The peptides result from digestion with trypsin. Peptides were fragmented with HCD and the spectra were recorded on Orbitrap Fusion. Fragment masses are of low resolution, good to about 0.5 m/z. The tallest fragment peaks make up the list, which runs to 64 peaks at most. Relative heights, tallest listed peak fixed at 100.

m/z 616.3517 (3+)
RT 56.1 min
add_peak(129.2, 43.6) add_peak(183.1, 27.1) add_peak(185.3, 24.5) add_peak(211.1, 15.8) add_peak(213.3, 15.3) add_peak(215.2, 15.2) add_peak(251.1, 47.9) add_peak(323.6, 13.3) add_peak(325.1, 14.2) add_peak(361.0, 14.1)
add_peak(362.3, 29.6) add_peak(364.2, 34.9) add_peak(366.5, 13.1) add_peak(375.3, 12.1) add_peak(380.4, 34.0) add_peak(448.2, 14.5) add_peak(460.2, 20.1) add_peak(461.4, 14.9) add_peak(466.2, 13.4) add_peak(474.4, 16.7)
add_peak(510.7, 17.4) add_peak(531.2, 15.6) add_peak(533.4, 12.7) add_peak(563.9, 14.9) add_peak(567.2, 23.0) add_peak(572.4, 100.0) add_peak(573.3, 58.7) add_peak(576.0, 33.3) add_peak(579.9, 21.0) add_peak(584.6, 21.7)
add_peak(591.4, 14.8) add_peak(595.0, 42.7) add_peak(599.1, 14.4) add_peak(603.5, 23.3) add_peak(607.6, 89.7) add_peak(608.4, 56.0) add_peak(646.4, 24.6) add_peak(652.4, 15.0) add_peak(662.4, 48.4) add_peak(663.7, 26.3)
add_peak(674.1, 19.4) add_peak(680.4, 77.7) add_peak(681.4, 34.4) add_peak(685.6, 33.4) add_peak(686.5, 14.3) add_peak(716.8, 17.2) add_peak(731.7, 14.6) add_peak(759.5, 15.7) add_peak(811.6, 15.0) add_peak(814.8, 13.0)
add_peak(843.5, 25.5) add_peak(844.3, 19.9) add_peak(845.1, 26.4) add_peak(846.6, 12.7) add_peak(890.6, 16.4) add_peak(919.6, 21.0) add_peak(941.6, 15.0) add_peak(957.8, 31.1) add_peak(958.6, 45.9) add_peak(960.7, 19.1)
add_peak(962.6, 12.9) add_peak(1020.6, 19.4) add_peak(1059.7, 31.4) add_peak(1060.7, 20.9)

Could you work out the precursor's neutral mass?
The calculation (m/z − 1.00728) × 3 returns 1846.033 Da.

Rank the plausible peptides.
IHITGGTPLNGTIPISGAK, probability 99%

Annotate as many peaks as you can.
129.2  y1-H2O
251.1  b2
362.3  y4
364.2  b3
572.4  y6
584.6  y12++
662.4  b7-H2O
663.7  y14++
680.4  b7
681.4  b7 isotope
685.6  y7
686.5  y7 isotope
759.5  b8-H2O
843.5  y9
890.6  b9
957.8  y10

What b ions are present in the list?
b2, b3, b7 and b9.

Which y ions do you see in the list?
y4, y6, y7, y9, y10, y12 and y14.

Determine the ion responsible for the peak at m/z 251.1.
The m/z 251.1 peak is b2, meaning the first 2 residues (IH), charge 1+.